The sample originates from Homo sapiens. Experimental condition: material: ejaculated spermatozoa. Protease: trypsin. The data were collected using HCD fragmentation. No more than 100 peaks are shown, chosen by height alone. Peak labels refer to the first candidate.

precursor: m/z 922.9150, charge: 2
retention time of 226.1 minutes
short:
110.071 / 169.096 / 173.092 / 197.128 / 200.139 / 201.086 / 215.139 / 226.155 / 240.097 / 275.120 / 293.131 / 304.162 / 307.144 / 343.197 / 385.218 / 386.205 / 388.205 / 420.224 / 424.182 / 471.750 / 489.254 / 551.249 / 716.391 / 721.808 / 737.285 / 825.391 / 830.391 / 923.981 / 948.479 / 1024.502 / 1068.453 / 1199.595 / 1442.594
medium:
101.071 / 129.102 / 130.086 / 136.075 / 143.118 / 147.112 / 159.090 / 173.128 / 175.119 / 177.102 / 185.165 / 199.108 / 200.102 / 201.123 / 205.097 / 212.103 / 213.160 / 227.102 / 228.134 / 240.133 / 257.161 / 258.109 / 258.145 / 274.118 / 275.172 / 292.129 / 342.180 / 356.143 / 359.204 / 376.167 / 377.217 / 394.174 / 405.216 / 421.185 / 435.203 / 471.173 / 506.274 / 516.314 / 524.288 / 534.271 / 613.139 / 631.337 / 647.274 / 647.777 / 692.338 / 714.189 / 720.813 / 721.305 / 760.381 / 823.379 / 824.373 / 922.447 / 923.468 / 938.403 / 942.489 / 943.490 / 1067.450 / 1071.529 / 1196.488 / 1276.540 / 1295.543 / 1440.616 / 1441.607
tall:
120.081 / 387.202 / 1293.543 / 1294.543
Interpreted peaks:
m/z 120.081: imm F
m/z 173.128: int(SI-CO)
m/z 175.119: y1+
m/z 177.102: a2+
m/z 199.108: int(PE-CO)
m/z 201.123: int(SI)
m/z 205.097: b2+
m/z 227.102: int(PE)
m/z 240.133: int(GSI-H2O)
m/z 258.145: int(GSI)
m/z 274.118: b3-H2O+
m/z 275.120: b3-H2O+ iso1
m/z 292.129: b3+
m/z 293.131: b3+ iso1
m/z 304.162: y2+
m/z 356.143: int(PEE)
m/z 377.217: a4+
m/z 387.202: b4-H2O+
m/z 388.205: b4-H2O+ iso1
m/z 405.216: b4+
m/z 435.203: y3+
m/z 471.173: int(PEED)
m/z 534.271: b5-H2O+
m/z 647.274: y11++
m/z 647.777: y11++ iso1
m/z 692.338: y6+
m/z 720.813: y12++
m/z 823.379: y7+
m/z 938.403: y8+
m/z 1067.450: y9+
m/z 1068.453: y9+ iso1
m/z 1196.488: y10+
m/z 1293.543: y11+
m/z 1294.543: y11+ iso1
m/z 1295.543: y11+ iso2
m/z 1440.616: y12+
m/z 1441.607: y12+ iso1
Candidates, best first:
1. GFSIFPEEDMGSIMER [99%]
Formula: C80H121N19O27S2; Intensity explained: 59%; Species: Homo sapiens; Precursor neutral mass: 1843.815 Da